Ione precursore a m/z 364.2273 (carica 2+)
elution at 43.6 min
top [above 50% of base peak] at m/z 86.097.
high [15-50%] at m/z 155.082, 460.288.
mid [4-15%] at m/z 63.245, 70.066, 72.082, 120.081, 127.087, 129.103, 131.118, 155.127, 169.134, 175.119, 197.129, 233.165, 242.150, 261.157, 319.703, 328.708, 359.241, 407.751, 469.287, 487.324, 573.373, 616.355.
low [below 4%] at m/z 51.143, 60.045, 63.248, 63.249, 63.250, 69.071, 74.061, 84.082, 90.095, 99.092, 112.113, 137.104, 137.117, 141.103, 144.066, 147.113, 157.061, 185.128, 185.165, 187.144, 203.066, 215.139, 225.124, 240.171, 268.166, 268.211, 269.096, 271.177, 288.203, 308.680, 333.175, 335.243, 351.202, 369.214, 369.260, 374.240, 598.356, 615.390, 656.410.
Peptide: no reliable match

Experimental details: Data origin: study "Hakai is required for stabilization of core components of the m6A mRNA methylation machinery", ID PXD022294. Source species: Drosophila melanogaster. Recorded for this sample: strain: S2R+; material: cells; silac mix: Hakai knockdown (heavy) vs lacZ control knockdown (light), forward. Protease for the digest: trypsin. These are HCD spectra acquired on Q Exactive Plus.